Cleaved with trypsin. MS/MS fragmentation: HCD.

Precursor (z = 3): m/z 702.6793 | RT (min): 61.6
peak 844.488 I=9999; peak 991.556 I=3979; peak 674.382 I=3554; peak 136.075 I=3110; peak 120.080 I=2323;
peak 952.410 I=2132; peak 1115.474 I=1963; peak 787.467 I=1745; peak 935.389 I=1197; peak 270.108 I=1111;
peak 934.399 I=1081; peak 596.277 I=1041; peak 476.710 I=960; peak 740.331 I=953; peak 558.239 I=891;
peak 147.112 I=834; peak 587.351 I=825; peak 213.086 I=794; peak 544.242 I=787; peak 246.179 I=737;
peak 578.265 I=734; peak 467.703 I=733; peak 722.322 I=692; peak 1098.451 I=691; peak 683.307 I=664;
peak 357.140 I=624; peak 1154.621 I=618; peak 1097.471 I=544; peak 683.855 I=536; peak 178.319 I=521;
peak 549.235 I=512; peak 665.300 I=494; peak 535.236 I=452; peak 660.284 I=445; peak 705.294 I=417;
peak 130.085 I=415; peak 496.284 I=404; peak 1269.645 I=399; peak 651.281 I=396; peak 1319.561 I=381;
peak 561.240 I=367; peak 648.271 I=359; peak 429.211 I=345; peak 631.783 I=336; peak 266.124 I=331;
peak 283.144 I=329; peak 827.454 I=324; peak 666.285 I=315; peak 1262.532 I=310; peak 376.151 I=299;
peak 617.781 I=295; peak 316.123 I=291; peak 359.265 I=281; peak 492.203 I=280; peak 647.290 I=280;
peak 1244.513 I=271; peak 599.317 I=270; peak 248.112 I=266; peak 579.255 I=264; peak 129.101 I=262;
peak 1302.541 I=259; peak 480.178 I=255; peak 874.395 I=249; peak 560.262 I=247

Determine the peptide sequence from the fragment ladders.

Precursor (3+) at m/z 702.6793: neutral mass 2105.016 Da.

y series, read from the C-terminus, beginning at water plus a proton (19.018):
y1 147.112: +128.094 = K
y2 246.179: +99.067 = V
y3 359.265: +113.086 = L/I
y5 587.351: +228.086 = tentatively M + P, or N + N, order unknown
y6 674.382: +87.031 = S
y7 787.467: +113.085 = L/I
y8 844.488: +57.021 = G
y9 991.556: +147.068 = F
y10 1154.621: +163.065 = Y
y11 1269.645: +115.024 = D
MH+ minus the last y ion: 836.38 = an unread stretch

Series: b; read from: N-terminus; start: a proton (1.007):
b2 266.124: +265.117 = tentatively H + Q, order unknown
b? 596.277: +330.153 = an unread stretch
b? 683.307: +87.030 = S
b? 740.331: +57.024 = G
b? 952.410: +212.079 = tentatively D + P, order unknown
b? 1115.474: +163.064 = Y
b? 1262.532: +147.058 = F
b? 1319.561: +57.029 = G

b 740.331 plus y 1269.645 differs from the neutral mass plus two protons by 97.05 = P

Sequence with mass gaps: [265.117 Da][330.153 Da]SGPDYFGLS[228.086 Da]LVK. L is written for L/I.

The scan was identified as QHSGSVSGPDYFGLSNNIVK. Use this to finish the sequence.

QH accounts for the 265.117 gap (calc. 265.117).
SGSV accounts for the 330.153 gap (calc. 330.154).
NN accounts for the 228.086 gap (calc. 228.086).
The peptide's calculated mass is 2105.018 Da.

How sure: 99%
Fragment ions: immonium F at 120.080, y1-18 at 129.101, y1-17 at 130.085, immonium Y at 136.075, y1 at 147.112, internal PD at 213.086, y2 at 246.179, b2-18 at 248.112, b2 at 266.124, internal GPD at 270.108, internal SNN at 316.123, internal SGPD at 357.140, y3 at 359.265, internal PDY at 376.151, internal LSNN at 429.211, b10-18^2 at 467.703, b10^2 at 476.710, b5-17 at 480.178, y9^2 at 496.284, b11-18^2 at 549.235, b11^2 at 558.239, b6-18 at 578.265, b6-17 at 579.255, y5 at 587.351, b6 at 596.277, b13-18^2 at 651.281, b13^2 at 660.284, b7-18 at 665.300, b7-17 at 666.285, y6 at 674.382, b7 at 683.307, y12^2 at 683.855, b8-18 at 722.322, b8 at 740.331, y7 at 787.467, y8-17 at 827.454, y8 at 844.488, b17^2 at 874.395, b10-18 at 934.399, b10-17 at 935.389, b10 at 952.410, y9 at 991.556, b11-18 at 1097.471, b11-17 at 1098.451, b11 at 1115.474, y10 at 1154.621, b12 at 1262.532, y11 at 1269.645, b13-17 at 1302.541, b13 at 1319.561